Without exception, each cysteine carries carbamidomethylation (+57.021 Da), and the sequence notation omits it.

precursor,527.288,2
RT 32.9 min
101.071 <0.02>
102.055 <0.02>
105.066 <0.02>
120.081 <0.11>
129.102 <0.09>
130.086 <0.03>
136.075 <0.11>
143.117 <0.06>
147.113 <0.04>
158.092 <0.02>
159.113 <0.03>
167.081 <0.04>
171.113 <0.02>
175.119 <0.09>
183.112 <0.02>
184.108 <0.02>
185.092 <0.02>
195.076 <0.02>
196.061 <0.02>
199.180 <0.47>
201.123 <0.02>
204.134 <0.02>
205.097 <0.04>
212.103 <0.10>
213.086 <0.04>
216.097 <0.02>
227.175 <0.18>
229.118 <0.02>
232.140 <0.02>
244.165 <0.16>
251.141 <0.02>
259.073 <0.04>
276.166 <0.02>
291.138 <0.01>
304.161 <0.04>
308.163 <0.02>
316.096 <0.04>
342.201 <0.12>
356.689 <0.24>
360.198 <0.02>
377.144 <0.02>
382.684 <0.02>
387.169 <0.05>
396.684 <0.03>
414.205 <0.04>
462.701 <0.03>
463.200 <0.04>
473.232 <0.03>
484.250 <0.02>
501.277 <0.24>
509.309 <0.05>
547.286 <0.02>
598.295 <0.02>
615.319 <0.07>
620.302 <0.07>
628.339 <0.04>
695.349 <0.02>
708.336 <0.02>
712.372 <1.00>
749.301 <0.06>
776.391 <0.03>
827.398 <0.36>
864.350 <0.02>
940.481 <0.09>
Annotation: y(1) +R at 175.119 | y(2) +T at 276.166 | y(4) +PQ at 501.277 | y(4)^2 at 251.141 | y(5) +N at 615.319 | y(5)^2 at 308.163 | y(6) +P at 712.372 | y(6)^2 at 356.689 | y(7) +D at 827.398 | y(7)^2 at 414.205 | y(8) +L at 940.481 | b(2) +IL at 227.175 | b(3) +D at 342.201 | y(1)-NH3 at 158.092 | y(4)-NH3 at 484.250 | y(5)-NH3 at 598.295 | y(6)-NH3 at 695.349 | a(2) at 199.180 | int. PN-CO at 184.108 | int. DP-CO at 185.092 | int. LD-CO at 201.123 | int. PN at 212.103 | int. DP at 213.086 | int. LD at 229.118 | Imm-Q at 101.071
Assignment: ILDPNPQTR (99%)
Formula: C45H76N14O15
Bonds covered: 7 of 8
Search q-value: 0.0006
Protein: non-specific serine/threonine protein kinase (AXG93_267s1010, A0A176VKX4)
Taxon: Marchantia polymorpha
Precursor neutral mass: 1052.561 Da
Stretches of unproven order: P6-Q7

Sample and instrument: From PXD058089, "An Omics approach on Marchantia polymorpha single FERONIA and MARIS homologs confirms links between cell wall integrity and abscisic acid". This one is from Marchantia polymorpha. Experimental condition: run type: fraction series; material: thallus with rhizoids; pooled conditions: Tak-1, Tak-2, Mpfer-1, Mpmri-1; extract: strong cation exchange fractionation; fraction: SCX fraction 5. The digest was prepared with trypsin. MS2 spectra: HCD, acquired on Q Exactive Plus.